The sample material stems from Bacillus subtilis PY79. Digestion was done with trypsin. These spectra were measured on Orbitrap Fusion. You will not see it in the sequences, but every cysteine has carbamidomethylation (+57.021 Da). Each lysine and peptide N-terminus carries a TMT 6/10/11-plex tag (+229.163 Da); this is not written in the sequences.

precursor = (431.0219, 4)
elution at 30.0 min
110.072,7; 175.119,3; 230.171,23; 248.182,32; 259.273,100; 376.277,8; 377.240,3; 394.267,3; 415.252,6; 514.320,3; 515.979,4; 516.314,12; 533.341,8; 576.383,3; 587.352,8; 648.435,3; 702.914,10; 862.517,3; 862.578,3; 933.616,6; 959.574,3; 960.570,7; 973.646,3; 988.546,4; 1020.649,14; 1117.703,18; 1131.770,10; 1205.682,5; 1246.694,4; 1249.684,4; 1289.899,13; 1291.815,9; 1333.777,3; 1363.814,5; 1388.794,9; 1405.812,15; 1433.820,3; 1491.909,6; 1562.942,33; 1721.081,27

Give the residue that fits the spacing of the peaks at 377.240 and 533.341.
The distance between the peaks is 156.101, which fits the residue mass of arginine (R), 156.101.

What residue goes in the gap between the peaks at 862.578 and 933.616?
The observed gap, 71.038, agrees with the residue mass of alanine (A), 71.037.

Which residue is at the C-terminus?
Lysine, K.

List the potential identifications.
FRAPSAEKK (very strong)

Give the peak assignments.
{"1721.081": "p", "230.171": "tag ion", "1117.703": "y6", "1020.649": "y5", "516.314": "b2-NH3", "587.352": "b3-NH3", "376.277": "y1", "533.341": "b2", "933.616": "y4", "988.546": "b7", "576.383": "a3", "377.240": "b1", "862.578": "y3"}

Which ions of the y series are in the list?
y1, y3, y4, y5 and y6.

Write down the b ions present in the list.
b1, b2 and b7.

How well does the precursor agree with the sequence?
Since the calculated m/z is 431.0224, the error works out to -1.1 ppm.